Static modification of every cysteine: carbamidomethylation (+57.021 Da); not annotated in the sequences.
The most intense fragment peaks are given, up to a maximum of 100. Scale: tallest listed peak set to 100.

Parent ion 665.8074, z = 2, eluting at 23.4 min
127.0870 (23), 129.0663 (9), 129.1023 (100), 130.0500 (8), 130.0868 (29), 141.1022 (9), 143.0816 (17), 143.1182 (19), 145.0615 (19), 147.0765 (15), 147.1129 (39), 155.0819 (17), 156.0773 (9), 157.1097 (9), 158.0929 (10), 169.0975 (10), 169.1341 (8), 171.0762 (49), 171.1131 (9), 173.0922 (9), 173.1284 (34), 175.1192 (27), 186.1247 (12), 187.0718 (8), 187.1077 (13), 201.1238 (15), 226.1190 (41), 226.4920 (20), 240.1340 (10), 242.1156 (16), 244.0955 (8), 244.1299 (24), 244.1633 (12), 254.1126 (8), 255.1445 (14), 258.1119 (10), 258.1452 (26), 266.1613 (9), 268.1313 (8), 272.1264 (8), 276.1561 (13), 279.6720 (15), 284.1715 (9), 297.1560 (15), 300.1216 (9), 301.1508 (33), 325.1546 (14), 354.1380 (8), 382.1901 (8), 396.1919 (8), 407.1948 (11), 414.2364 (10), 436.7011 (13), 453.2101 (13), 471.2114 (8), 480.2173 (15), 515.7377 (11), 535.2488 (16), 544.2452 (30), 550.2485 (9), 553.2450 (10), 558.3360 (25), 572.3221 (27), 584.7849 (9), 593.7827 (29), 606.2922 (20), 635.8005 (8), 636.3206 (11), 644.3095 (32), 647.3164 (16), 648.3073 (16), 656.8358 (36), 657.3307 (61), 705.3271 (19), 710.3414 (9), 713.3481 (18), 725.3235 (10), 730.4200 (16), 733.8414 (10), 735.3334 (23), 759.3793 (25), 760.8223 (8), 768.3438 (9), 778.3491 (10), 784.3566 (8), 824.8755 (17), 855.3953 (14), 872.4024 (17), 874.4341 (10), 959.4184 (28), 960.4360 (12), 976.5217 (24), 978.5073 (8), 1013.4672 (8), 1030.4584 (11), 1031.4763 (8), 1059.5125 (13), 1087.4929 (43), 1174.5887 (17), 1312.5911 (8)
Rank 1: (carb)-TVGASHEAQMEK
Match probability: 90%
Mods: carbamylation on the N-terminus; Calculated monoisotopic mass: 1329.5983 Da; Intensity explained: 37%; Bond coverage: 11 of 11; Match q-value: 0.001
Peaks accounted for: y1-H2O (129.10); y10 (1087.49); b2-H2O (226.12); y1 (147.11); b3 (301.15); y10^2 (544.25); y1-NH3 (130.09); y11^2 (593.78); y8 (959.42); y2-H2O (258.15); b2 (244.13); y6 (735.33); y5 (606.29); b1 (145.06); y7 (872.40); y4 (535.25); y8^2 (480.22); y2 (276.16); y7^2 (436.70); y9^2 (515.74); y3 (407.19); y9 (1030.46); b7 (725.32); b8-H2O (778.35); y11-H2O^2 (584.78); y8-H2O^2 (471.21)

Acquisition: Sample from Sporothrix sp. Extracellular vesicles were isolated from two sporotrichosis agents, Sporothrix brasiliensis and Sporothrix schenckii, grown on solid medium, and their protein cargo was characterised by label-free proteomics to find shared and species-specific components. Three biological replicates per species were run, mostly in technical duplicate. The digest was prepared with trypsin. Tandem mass spectra were obtained on Orbitrap Exploris 480 by means of HCD fragmentation.